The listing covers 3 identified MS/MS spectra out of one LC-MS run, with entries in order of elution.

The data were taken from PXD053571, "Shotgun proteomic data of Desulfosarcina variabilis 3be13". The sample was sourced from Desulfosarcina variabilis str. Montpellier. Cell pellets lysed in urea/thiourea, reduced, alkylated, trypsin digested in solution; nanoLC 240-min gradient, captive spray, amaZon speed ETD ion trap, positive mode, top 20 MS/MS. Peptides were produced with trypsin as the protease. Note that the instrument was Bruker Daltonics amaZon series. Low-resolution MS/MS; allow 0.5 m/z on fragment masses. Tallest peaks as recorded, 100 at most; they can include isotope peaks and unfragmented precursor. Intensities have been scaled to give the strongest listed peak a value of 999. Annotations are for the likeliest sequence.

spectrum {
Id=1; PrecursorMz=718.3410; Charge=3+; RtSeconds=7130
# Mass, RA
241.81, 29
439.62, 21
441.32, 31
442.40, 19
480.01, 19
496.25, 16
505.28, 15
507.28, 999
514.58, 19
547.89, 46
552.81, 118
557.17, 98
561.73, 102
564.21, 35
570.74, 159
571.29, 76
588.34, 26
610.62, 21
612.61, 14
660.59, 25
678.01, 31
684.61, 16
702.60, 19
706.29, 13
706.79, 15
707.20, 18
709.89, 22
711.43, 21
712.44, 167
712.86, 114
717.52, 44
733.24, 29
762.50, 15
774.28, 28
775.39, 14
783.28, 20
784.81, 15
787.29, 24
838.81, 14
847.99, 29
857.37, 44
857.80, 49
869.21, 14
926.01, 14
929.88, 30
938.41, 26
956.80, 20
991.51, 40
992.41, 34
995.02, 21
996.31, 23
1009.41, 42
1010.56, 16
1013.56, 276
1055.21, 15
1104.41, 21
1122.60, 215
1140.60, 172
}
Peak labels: y3 +YMK (441.32), y4 +F (588.34), y6 +QA (787.29), y8 +PE (1013.56), y8++ (507.28), b10 (1140.60), b10++ (570.74), b16++ (938.41), b9-H2O (1009.41), b10-H2O (1122.60), b10-H2O++ (561.73), b15-H2O++ (847.99), b17-H2O++ (995.02), parent-H2O+++ (712.44), b9-H2O isotope (1010.56)
Candidate sequences:
- EIC(+57.02)EGVHDSIPEQAFYMK, probable
Monoisotopic mass: 2151.9605 Da
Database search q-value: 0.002

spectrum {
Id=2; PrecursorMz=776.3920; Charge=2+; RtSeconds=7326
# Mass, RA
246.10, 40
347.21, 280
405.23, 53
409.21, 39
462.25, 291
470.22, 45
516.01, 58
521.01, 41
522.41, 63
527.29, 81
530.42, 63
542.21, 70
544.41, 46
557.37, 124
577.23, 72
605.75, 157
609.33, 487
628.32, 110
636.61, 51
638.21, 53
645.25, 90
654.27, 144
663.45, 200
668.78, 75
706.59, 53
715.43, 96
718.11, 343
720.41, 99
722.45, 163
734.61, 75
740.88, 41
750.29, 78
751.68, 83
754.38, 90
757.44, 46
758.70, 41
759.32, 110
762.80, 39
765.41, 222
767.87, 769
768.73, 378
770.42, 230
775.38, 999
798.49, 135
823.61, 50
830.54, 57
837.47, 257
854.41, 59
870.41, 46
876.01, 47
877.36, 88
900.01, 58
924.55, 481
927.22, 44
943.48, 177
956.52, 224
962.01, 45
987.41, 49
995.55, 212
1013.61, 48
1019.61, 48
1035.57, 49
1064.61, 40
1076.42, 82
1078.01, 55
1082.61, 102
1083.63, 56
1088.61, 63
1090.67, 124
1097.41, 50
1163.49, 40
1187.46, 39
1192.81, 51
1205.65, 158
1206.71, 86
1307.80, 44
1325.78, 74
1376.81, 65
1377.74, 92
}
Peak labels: y2 +AR (246.10), y3 +T (347.21), y4 +D (462.25), y5 +F (609.33), y6 +I (722.45), y7 +D (837.47), y8 +S (924.55), y9 +A (995.55), y10 +S (1082.61), y11++ +Q (605.75), y12 +D (1325.78), y12++ (663.45), b4 (470.22), b5 +S (557.37), b6 +A (628.32), b7 +S (715.43), b8 +D (830.54), b9 +I (943.48), b10 +F (1090.67), b11 +D (1205.65), b13 +TA (1377.74), y10-H2O (1064.61), parent-H2O++ (767.87), y10 isotope (1083.63), b11 isotope (1206.71)
Candidate sequences:
- LLDQSASDIFDTAR, confident
Monoisotopic mass: 1550.7577 Da
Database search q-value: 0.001

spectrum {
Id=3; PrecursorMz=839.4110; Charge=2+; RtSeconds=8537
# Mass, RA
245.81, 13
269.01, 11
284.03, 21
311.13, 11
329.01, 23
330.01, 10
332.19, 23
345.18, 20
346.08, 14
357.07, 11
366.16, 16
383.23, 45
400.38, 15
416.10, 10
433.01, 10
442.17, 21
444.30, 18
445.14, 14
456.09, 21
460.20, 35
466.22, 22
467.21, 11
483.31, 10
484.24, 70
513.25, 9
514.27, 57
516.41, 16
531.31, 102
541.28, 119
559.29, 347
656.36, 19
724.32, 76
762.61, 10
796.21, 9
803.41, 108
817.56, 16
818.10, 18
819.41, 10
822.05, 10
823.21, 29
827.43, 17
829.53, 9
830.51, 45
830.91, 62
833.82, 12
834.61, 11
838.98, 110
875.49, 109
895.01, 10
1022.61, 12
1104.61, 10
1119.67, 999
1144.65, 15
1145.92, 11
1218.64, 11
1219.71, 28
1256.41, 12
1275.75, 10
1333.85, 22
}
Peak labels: y4 (332.19), y9 (875.49), y11 +PF (1119.67), y15++ (724.32), b5 (460.20), b6 +V (559.29), b8 +PF (803.41), b5-H2O (442.17), b6-H2O (541.28), a6 (531.31), parent-H2O++ (830.51)
Candidate sequences:
- MVDGGVPFPMLSDAGGK, confident
Monoisotopic mass: 1676.7902 Da
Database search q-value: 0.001